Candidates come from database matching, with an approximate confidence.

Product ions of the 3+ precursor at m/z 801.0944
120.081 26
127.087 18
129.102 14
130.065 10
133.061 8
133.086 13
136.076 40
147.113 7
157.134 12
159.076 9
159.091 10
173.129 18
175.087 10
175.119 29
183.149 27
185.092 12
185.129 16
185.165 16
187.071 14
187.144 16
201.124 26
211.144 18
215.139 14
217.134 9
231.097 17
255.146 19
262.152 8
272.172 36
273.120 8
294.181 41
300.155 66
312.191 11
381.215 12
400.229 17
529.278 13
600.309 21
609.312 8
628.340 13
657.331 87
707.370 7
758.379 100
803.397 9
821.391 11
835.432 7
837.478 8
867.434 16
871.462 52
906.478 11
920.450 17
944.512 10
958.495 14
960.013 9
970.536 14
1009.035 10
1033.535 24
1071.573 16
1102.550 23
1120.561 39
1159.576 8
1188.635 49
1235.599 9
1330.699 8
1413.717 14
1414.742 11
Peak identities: int. AI-CO 157.134, a2 159.076, int. LS-CO 173.129, y1 175.119, int. PI-CO 183.149, int. SP 185.092, int. AI 185.129, b2 187.071, int. IT-CO 187.144, int. LS 201.124, int. PI 211.144, int. IT 215.139, y2-NH3 255.146, y2 272.172, int. PIT-H2O 294.181, b3 300.155, int. PIT 312.191, y3 400.229, y5 600.309, b12++ 609.312, y6 657.331, b14-H2O++ 707.370, y7 758.379, y8 871.462, b9 920.450, y9 970.536, b10 1033.535, y10 1071.573, b11-H2O 1102.550, b11 1120.561, b13 1330.699
Best candidate: DAIEGPTHVLSPITVLTGAEQPR 0.99
Calculated monoisotopic mass: 2400.2649 Da | Matched intensity: 65% | Bonds covered: 15 of 22 | Source protein: Serine/threonine-protein phosphatase 2A 55 kDa regulatory subunit B (PTSG_10929, F2URF0) | Location: 382-404 | Species: Salpingoeca rosetta | Measured neutral mass: 2400.261 Da | Order not fixed by the main ion series: D1-A2, E4-V9, A19-E20

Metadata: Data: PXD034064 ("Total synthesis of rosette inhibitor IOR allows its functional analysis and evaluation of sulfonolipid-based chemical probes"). The peptides come from proteins digested with trypsin.